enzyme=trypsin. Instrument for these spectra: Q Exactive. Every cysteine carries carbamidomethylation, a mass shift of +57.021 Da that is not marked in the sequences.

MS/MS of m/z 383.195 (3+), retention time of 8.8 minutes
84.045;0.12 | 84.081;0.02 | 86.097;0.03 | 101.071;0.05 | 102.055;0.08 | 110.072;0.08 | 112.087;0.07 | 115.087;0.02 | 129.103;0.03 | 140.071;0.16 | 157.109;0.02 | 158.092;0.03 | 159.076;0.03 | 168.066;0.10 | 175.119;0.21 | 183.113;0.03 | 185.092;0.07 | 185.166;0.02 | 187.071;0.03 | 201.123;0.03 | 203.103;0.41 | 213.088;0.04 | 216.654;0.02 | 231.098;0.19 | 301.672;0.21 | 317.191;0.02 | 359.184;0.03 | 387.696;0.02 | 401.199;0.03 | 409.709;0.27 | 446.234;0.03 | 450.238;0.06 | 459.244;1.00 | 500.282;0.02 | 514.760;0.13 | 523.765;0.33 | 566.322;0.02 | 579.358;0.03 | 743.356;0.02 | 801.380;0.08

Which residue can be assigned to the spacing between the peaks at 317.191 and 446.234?
The distance between the peaks is 129.043, which fits the residue mass of glutamate (E), 129.043.

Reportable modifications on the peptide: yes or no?
No, nothing to report.

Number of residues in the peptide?
10 amino acid residues.

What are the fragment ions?
84.05	immonium E-H2O
102.06	immonium E
112.09	immonium R-NH3
157.11	y1-H2O
158.09	y1-NH3
175.12	y1
183.11	internal VT-H2O
201.12	internal VT
203.10	a2
213.09	b2-H2O
231.10	b2
301.67	y5 2+
317.19	y3
359.18	y6 2+
401.20	y7-NH3 2+
409.71	y7 2+
446.23	y4
450.24	y8-H2O 2+
459.24	y8 2+
514.76	y9-H2O 2+
523.77	y9 2+
801.38	y7-NH3

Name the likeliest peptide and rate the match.
TEVTDREAAR
Estimated confidence: 99%

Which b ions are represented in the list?
b2.

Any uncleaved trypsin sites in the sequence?
missed=1; after R6.

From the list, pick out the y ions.
y1, y3, y4, y5, y6, y7, y8 and y9.